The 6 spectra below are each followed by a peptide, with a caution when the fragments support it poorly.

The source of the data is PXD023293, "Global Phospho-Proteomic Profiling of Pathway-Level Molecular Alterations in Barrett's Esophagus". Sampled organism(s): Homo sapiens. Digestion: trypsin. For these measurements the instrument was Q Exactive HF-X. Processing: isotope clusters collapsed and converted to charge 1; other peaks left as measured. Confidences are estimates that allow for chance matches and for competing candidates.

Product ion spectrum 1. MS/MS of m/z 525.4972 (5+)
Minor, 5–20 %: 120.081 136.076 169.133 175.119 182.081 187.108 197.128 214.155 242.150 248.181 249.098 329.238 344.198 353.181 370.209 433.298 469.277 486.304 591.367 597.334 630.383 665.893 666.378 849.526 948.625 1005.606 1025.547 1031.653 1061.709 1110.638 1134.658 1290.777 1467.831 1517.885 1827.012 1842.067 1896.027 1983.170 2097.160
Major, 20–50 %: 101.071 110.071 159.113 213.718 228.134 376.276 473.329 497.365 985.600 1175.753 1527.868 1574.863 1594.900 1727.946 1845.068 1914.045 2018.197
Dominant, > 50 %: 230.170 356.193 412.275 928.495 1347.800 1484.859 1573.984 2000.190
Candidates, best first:
#1 VQQLQISVDQHGDNLK[TMT6plex]NTK[TMT6plex] | confident, 99%
Intensity explained: 46% | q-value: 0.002
Explained peaks: y1 at 376.276; y3 at 591.367; y4 at 948.625; y5 at 1061.709; y6 at 1175.753; y7 at 1290.777; y8 at 1347.800; y9 at 1484.859; y11 at 1727.946; y12 at 1827.012; y13 at 1914.045; b2 at 228.134; b3 at 356.193; b4 at 469.277; b5 at 597.334; y8-NH3++ at 665.893; y9-NH3 at 1467.831; y10-H2O at 1594.900; y13-H2O at 1896.027; int(QQL) at 370.209; imm. Q at 101.071; imm. H at 110.071; whole tag at 230.170

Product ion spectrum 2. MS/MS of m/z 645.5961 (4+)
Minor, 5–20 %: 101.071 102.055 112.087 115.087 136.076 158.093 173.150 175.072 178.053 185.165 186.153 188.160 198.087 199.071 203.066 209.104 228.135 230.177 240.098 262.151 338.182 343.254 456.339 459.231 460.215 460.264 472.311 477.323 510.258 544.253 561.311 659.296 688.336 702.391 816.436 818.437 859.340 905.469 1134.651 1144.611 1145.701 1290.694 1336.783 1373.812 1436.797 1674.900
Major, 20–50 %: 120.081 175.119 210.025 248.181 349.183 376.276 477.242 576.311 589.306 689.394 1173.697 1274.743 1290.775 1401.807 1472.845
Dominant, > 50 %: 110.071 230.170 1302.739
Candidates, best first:
#1 [TMT6plex]-TEELNK[TMT6plex]EVASN[Deamidated]SELVQSSR | leaning, 75%
#2 [TMT6plex]-TEELNK[TMT6plex]EVASNSELVQSSR with an M+1 precursor | doubtful, 20%
Explained peaks (first sequence): y1 at 175.119; y2 at 262.151; y3 at 349.183; y4 at 477.242; y5 at 576.311; y6 at 689.394; y7 at 818.437; y8 at 905.469; b2 at 460.264; b3 at 589.306; b4 at 702.391; b5 at 816.436; b6 at 1173.697; b7 at 1302.739; b8 at 1401.807; b9 at 1472.845; b11 at 1674.900; y1-NH3 at 158.093; y4-H2O at 459.231; y4-NH3 at 460.215; a3 at 561.311; a6 at 1145.701; a7 at 1274.743; a8 at 1373.812; int(SS) at 175.072; int(SN[Deamidated]) at 203.066; int(LN) at 228.135; int(NK[TMT6plex]) at 472.311; imm. Q at 101.071; imm. E at 102.055; imm. R-NH3 at 112.087; whole tag at 230.170

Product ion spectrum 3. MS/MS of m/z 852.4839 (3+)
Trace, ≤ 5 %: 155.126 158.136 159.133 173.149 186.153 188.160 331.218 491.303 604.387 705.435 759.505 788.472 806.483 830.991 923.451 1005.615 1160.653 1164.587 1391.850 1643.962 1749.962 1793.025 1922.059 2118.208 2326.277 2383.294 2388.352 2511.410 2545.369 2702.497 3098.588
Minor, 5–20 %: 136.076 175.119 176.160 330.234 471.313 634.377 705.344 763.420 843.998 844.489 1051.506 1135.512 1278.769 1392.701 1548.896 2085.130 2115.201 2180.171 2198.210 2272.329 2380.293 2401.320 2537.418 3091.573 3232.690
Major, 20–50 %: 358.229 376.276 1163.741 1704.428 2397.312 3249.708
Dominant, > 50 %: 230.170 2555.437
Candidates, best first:
#1 [TMT6plex]-QLYEC[Carbamidomethyl]QLIDK[TMT6plex]TTLDK[TMT6plex] | confident, 99%
Intensity explained: 54% | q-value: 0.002
Explained peaks: y1 at 376.276; y2 at 491.303; y3 at 604.387; y4 at 705.435; y5 at 806.483; y6 at 1163.741; y7 at 1278.769; y8 at 1391.850; y11 at 1793.025; y12 at 1922.059; y13 at 2085.130; y14 at 2198.210; b1 at 358.229; b2 at 471.313; b3 at 634.377; b4 at 763.420; b5 at 923.451; b6 at 1051.506; b7 at 1164.587; b9 at 1392.701; b10 at 1749.962; b14 at 2180.171; y5-H2O at 788.472; a1 at 330.234; prec at 2555.437; imm. Y at 136.076; whole tag at 230.170

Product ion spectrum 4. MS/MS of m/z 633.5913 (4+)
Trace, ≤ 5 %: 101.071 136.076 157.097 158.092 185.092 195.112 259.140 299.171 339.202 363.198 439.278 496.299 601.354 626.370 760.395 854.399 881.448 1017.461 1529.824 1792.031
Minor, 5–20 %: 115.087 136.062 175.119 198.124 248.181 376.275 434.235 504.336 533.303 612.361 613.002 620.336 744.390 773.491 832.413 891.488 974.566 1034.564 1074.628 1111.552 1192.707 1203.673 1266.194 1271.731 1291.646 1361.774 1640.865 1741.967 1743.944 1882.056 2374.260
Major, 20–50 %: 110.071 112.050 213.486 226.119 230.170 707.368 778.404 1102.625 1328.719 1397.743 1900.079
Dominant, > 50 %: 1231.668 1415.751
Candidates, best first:
#1 [TMT6plex]-K[TMT6plex]AN[Deamidated]NSQEPSPQLASSVASTR | fairly confident, 95%
Intensity explained: 59% | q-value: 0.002
Explained peaks: y1 at 175.119; y3 at 363.198; y4 at 434.235; y5 at 533.303; y6 at 620.336; y7 at 707.368; y8 at 778.404; y9 at 891.488; b3 at 773.491; b5 at 974.566; b6 at 1102.625; b7 at 1231.668; b8 at 1328.719; b9 at 1415.751; b11 at 1640.865; y1-NH3 at 158.092; y2-NH3 at 259.140; y8-H2O at 760.395; b9-H2O at 1397.743; a6 at 1074.628; a7 at 1203.673; int(PS-CO) at 157.097; int(PS) at 185.092; int(PQ-CO) at 198.124; int(PQ) at 226.119; int(PQL) at 339.202; imm. Q at 101.071; whole tag at 230.170

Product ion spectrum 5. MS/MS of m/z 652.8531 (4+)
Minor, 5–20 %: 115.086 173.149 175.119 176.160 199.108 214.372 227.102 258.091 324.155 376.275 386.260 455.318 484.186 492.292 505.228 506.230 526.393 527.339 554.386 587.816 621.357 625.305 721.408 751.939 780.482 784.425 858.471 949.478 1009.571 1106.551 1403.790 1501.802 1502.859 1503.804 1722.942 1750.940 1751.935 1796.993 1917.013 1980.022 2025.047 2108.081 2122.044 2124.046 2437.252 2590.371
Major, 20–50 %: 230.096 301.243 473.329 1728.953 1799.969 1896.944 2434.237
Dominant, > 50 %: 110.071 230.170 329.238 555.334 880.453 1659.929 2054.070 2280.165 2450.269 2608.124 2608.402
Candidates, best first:
#1 [TMT6plex]-VPEPC[Carbamidomethyl]HPK[TMT6plex]VPEPC[Carbamidomethyl]QPK[TMT6plex] + a sodium ion in place of a proton (+21.982 Da) (site open) | fairly confident, 90%
Explained peaks: y1 at 376.275; y2 at 473.329; y5 at 858.471; y7 at 1106.551; y10 at 1659.929; y11 at 1796.993; y13 at 2054.070; y15 at 2280.165; b1 at 329.238; b3 at 555.334; b6 at 949.478; b8 at 1403.790; b9 at 1502.859; b9++ at 751.939; b11 at 1750.940; y2-H2O at 455.318; a1 at 301.243; a3 at 527.339; a11 at 1722.942; prec at 2608.402; int(PE-CO) at 199.108; int(PE) at 227.102; int(PC[Carbamidomethyl]-CO) at 230.096; int(PC[Carbamidomethyl]) at 258.091; int(PEP) at 324.155; int(PEPC[Carbamidomethyl]) at 484.186; int(PK[TMT6plex]V) at 554.386; imm. H at 110.071; whole tag at 230.170; b11 M+1 at 1751.935

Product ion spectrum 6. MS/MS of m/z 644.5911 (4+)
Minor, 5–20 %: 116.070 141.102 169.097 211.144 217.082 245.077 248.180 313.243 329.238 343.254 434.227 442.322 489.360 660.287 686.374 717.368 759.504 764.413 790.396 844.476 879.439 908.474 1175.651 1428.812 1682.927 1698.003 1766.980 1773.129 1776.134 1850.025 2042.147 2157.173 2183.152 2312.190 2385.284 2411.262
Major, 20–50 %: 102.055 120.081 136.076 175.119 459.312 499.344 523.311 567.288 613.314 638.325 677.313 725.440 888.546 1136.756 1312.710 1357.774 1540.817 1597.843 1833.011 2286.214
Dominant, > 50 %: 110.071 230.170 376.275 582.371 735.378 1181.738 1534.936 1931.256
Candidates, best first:
#1 [TMT6plex]-VLGPELSSYHLDGLEPATQYR with an M+1 precursor | confident, 99%
Intensity explained: 36% | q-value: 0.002
Explained peaks: y1 at 175.119; y4 at 567.288; y5 at 638.325; y6 at 735.378; b1 at 329.238; b2 at 442.322; b3 at 499.344; b5 at 725.440; b9 at 1175.651; b10 at 1312.710; b12 at 1540.817; b13 at 1597.843; y6-H2O at 717.368; int(PELSSY) at 677.313; imm. E at 102.055; imm. H at 110.071; imm. Y at 136.076; whole tag at 230.170